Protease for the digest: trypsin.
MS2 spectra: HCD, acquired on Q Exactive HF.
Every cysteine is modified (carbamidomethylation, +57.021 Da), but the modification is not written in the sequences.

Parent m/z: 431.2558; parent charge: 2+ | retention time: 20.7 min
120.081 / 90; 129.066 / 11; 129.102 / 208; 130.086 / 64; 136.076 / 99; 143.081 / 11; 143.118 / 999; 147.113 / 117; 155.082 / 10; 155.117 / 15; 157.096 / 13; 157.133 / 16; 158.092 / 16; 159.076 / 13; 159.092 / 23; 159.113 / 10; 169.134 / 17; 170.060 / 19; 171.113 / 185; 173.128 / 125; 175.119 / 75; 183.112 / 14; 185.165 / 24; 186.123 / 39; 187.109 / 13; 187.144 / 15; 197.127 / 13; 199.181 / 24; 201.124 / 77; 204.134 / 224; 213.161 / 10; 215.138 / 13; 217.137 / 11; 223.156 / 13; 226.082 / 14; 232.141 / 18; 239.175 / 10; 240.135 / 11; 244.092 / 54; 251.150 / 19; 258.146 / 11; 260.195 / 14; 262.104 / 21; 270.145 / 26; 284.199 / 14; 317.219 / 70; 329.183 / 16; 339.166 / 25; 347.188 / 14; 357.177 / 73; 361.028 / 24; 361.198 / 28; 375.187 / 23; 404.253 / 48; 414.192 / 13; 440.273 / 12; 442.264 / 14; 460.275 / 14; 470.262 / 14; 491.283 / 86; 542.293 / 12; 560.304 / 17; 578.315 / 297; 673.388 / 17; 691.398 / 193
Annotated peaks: {"y1 +K": 147.11, "y2 +G": 204.13, "y3 +I": 317.22, "y4 +S": 404.25, "y5 +S": 491.28, "y6 +S": 578.32, "y7 +I": 691.40, "b2 +GI": 171.11, "b3 +I": 284.20, "y1-H2O": 129.10, "y1-NH3": 130.09, "y2-H2O": 186.12, "y2-NH3": 187.11, "y6-H2O": 560.30, "y7-H2O": 673.39, "a2": 143.12, "int. IS-CO": 173.13, "int. IS-H2O": 183.11, "int. IS": 201.12, "int. SIG-H2O": 240.14, "int. SSS-H2O": 244.09, "int. SIG": 258.15, "int. SSS": 262.10, "int. ISSS": 375.19}
Candidate peptides:
1) GIISSSIGK | 99%
Modified residues: none
Error: +0.4 ppm
Intensity explained: 76%
Bonds covered: 7 of 8
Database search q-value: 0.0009
Observed mass: 860.497 Da
Order not shown by the fragments: G1-I2